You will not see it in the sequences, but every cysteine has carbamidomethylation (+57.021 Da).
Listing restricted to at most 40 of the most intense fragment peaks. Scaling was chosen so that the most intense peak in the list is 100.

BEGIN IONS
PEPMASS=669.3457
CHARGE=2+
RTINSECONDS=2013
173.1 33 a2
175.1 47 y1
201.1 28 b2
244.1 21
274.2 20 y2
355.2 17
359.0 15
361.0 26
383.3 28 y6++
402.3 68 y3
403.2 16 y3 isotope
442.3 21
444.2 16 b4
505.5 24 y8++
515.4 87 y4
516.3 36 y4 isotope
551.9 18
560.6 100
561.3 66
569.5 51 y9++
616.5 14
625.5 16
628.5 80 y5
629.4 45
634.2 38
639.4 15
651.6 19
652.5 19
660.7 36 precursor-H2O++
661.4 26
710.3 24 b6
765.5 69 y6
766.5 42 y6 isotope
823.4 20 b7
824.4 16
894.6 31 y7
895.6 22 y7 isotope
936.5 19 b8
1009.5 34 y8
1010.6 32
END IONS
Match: AEQDEHLIQVR 0.99
Monoisotopic mass: 1336.6735 Da
Precursor mass error: +2.5 ppm
Matched intensity: 61%
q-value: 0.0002

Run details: Species in the dataset: Rhizobium sp. Leaf68 and Sphingomonas sp. Leaf257. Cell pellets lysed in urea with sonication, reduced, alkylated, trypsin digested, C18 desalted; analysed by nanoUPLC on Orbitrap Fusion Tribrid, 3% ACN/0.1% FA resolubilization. Cleavage enzyme: trypsin. The instrument was Orbitrap Fusion, and the fragmentation method was HCD. The fragment scans are low resolution (about ±0.5 m/z).